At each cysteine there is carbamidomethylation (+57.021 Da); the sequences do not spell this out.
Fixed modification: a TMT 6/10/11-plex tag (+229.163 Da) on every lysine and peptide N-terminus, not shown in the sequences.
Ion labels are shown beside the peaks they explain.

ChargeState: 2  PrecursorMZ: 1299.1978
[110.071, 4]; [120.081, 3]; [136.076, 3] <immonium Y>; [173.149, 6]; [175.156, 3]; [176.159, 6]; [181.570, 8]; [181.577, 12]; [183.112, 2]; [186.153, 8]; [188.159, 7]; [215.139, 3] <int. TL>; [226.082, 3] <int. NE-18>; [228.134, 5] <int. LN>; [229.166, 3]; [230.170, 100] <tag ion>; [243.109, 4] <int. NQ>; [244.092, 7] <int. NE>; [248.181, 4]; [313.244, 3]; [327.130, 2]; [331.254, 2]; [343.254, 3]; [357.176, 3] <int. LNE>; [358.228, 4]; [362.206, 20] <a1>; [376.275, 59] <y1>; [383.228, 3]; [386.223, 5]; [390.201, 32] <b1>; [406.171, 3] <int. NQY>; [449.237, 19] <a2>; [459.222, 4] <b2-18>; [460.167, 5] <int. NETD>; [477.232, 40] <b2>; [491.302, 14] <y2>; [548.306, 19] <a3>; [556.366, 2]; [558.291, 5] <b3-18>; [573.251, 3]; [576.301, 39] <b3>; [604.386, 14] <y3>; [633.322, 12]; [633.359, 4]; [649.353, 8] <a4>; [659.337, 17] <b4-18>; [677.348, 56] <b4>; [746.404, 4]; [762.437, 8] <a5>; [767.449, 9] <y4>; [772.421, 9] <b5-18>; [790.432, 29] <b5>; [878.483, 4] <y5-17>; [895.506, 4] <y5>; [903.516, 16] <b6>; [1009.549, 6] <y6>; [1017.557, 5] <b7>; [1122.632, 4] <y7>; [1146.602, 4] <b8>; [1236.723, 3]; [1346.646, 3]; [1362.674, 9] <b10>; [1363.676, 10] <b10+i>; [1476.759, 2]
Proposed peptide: CSVTLLNETDILNQYLDK, probability 99%
Modifications: only the fixed ones
Monoisotopic mass: 2596.3824 Da
Mass error: -0.5 ppm
Intensity explained: 83%
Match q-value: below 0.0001
Protein: Metastasis-associated protein MTA2 (Mta2, Q9R190)
Protein positions: 106-123
Organism: Mus musculus
Neutral mass: 2596.381 Da

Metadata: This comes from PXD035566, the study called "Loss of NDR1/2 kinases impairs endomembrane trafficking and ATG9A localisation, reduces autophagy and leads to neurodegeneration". Sample from Mus musculus. Conditions of this sample: strain: C57BL/6J background; material: hippocampus; time: postnatal day 20; extract: total proteome (phospho-enrichment flow-through), high-pH reversed-phase fraction; tmt mix: 5 control and 5 Ndr1/2 double knockout hippocampi; fraction: high-pH fraction 4. Protein digestion was performed with trypsin. Instrument = Orbitrap Eclipse; fragmentation = HCD.